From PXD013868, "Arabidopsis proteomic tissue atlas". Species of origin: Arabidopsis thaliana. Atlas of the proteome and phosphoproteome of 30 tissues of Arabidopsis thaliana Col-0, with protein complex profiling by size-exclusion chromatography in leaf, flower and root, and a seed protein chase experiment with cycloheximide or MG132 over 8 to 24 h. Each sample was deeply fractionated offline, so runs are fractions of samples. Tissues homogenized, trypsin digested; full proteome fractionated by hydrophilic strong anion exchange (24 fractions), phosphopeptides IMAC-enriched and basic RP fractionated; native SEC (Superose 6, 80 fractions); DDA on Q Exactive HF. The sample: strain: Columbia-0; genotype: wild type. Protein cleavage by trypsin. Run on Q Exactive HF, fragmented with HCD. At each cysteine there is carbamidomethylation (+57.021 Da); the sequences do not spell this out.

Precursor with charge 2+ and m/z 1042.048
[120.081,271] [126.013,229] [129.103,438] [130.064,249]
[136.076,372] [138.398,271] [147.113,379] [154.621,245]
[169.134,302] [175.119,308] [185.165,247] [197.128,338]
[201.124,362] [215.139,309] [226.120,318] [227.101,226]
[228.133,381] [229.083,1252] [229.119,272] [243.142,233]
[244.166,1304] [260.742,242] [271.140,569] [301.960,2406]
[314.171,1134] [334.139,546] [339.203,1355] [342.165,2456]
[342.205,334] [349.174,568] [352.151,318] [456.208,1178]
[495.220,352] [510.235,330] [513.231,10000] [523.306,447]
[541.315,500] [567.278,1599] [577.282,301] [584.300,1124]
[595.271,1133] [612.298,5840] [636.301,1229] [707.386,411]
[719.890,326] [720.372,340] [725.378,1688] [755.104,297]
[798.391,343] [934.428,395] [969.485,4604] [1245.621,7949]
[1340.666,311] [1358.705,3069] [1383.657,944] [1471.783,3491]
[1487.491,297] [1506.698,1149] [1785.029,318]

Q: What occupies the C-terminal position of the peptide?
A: It is lysine (K).

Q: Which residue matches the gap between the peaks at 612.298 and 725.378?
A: The match is leucine or isoleucine (L/I): gap 113.080, residue mass 113.084.

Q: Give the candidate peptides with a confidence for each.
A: [Acetyl]-GELNGVIIPTIDLEEVSDK (confident, 99%)

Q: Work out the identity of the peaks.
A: 147.11 y1+; 349.17 y3+; 577.28 y5+; 934.43 y8+; 1245.62 y11+; 1358.71 y12+; 1471.78 y13+; 229.08 b2+; 342.17 b3+; 456.21 b4+; 513.23 b5+; 612.30 b6+; 725.38 b7+; 129.10 y1-H2O+; 495.22 b5-H2O+; 595.27 b6-NH3+; 314.17 a3+; 584.30 a6+; 197.13 TI-H2O internal; 201.12 ID-CO internal; 215.14 TI internal; 228.13 LN internal; 229.12 ID internal; 271.14 NGV internal

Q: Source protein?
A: 2-oxoglutarate-dependent dioxygenase DAO (DAO1, Q9XI75), residues 2 to 20; the same sequence is also encoded elsewhere (other genes: 2).

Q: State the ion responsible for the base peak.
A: Peak at m/z 513.231, assigned b5+: the first 5 residues (GELNG), charge 1+.

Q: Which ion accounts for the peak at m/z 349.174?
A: m/z 349.174 is identified as y3+, representing the last 3 residues (SDK), charge 1+.

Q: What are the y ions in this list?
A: y1, y3, y5, y8, y11, y12 and y13.